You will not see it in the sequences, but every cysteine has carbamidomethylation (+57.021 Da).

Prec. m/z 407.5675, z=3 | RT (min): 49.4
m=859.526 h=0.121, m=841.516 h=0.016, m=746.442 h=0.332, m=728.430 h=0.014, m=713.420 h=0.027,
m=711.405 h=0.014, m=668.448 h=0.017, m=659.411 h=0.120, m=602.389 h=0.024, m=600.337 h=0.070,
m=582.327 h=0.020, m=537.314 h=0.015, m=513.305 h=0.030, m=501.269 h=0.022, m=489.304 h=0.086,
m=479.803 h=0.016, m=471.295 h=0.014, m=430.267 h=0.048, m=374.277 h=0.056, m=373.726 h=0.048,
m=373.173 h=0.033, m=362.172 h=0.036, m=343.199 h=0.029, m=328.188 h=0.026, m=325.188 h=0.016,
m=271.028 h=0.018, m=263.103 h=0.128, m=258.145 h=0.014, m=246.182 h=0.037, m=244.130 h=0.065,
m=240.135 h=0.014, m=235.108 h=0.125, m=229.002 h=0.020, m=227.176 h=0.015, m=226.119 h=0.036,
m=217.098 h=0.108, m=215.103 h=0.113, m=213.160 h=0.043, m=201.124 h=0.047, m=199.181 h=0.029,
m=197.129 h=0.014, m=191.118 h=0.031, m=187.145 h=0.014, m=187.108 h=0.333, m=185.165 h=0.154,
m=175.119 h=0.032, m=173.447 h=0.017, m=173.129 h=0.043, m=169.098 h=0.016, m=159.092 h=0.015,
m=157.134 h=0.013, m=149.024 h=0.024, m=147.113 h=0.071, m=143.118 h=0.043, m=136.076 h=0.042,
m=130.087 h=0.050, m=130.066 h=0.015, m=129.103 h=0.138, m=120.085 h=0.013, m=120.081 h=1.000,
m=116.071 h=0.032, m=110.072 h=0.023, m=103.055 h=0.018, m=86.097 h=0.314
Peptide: FDVLSGLDKVK
Posterior probability: 99%
Error: -0.5 ppm | Bonds covered: 10 of 10 | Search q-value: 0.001 | Specificity: one end was not made by the enzyme | Order not shown by the fragments: none
Assigned peaks:
  120.08 immonium F
  187.11 int(DV-CO)
  746.44 y7
  86.10 immonium L/I
  185.17 int(VL-CO)
  129.10 y1-H2O
  263.10 b2
  235.11 a2
  859.53 y8
  659.41 y6
  215.10 int(DV)
  489.30 y4
  147.11 y1
  244.13 int(DK)
  374.28 y3
  130.09 y1-NH3
  430.27 y8 2+
  373.73 y7 2+
  201.12 int(LS)
  213.16 int(VL)
  173.13 int(LS-CO)
  246.18 y2
  362.17 b3
  373.17 int(SGLD)
  343.20 int(DKV)
  328.19 int(DVL)
  602.39 y5
  841.52 y8-H2O
  479.80 y9 2+
  537.31 y10 2+
  728.43 y7-H2O
  471.30 y4-H2O
  240.14 int(LSG-H2O)
  258.15 int(LSG)

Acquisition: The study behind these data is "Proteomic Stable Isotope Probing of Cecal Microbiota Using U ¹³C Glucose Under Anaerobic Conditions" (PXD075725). Sample details: organism: mouse cecal microbiota; treatment: 100% U-13C glucose labelling; medium: deoxygenated M9 medium with 0.3 g/L sodium thioglycolate; setting: anaerobic incubation. Proteins were subjected to digestion with trypsin. Tandem mass spectra were obtained on Orbitrap Fusion Lumos by means of HCD fragmentation.